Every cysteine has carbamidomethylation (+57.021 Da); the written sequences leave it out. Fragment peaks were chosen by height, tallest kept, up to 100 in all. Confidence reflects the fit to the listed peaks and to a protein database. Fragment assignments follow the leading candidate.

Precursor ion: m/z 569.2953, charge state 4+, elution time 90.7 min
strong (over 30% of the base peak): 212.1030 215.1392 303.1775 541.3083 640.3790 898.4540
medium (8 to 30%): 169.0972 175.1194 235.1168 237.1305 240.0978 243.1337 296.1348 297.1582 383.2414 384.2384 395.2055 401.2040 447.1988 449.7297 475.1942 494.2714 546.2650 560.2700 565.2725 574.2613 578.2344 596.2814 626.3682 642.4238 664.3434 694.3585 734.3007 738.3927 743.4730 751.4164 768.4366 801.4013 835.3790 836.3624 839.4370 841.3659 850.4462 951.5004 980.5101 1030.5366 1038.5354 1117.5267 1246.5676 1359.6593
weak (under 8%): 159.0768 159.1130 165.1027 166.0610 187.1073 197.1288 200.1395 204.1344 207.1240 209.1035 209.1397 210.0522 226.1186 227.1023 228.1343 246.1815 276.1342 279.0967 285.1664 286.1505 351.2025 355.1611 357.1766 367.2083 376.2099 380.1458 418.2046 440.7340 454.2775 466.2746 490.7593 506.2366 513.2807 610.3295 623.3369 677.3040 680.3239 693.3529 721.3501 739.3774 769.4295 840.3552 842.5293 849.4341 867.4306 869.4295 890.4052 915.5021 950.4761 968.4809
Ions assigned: {"a2": 215.1392, "b2": 243.1337, "y2": 246.1815, "internal SAH": 296.1348, "internal PEQ": 355.1611, "b3": 357.1766, "y7-NH3(2+)": 376.2099, "internal TYD": 380.1458, "y3": 383.2414, "internal NLR": 384.2384, "internal VSAH": 395.2055, "y4": 454.2775, "b8(2+)": 490.7593, "internal ENLR": 513.2807, "y5": 541.3083, "b5": 626.3682, "y6": 640.3790, "b11(2+)": 680.3239, "internal PEQTYD": 734.3007, "y7-NH3": 751.4164, "y7": 768.4366, "b14(2+)": 867.4306, "y8": 915.5021, "y16-H2O(2+)": 950.4761, "b8": 980.5101, "y9": 1030.5366, "b11": 1359.6593}
Potential peptides:
* IENLRPEQTYDFQVSAHVK, 99%
Formula: C101H156N28O32 | Calculated monoisotopic mass: 2273.1440 Da | Explained intensity: 30% | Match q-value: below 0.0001 | From protein: Fibronectin type-III domain-containing protein (let-805, Q9UB28) | Position in protein: 1580-1598 | Taxon: Caenorhabditis elegans | Observed mass: 2273.152 Da | Order taken from the database: I1-E2, L4-R5, P6-Q8, T9-Y10, V18-K19

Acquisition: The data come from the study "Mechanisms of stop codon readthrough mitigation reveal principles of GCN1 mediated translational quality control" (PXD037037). The study's record names Caenorhabditis elegans and Homo sapiens. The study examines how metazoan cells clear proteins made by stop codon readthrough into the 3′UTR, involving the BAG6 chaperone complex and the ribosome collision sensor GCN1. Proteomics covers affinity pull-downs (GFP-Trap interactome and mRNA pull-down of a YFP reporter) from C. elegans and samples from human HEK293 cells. The peptides come from proteins digested with trypsin. Data were collected with HCD fragmentation on Q Exactive HF.